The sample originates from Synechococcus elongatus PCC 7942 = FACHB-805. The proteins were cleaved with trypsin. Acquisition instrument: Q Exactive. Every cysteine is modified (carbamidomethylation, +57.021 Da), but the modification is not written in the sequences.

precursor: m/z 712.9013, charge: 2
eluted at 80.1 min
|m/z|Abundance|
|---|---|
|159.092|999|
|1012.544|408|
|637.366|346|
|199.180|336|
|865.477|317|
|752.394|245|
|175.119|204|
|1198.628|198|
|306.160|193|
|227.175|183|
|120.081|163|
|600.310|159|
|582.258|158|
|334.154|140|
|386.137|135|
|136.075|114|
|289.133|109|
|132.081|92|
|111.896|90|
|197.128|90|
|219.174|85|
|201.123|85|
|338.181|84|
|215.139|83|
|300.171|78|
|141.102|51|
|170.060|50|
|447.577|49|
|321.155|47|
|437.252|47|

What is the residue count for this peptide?
Number of residues: 11.

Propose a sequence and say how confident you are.
- ILWFLDSIVYR (confident, 99%)

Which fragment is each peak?
immonium F 120.081, immonium Y 136.075, immonium W 159.092, y1 175.119, a2 199.180, internal SI 201.123, b2 227.175, internal LW 300.171, internal WF-CO 306.160, y2-NH3 321.155, internal WF 334.154, y2 338.181, y3 437.252, y5 637.366, y6 752.394, y7 865.477, y8 1012.544, y9 1198.628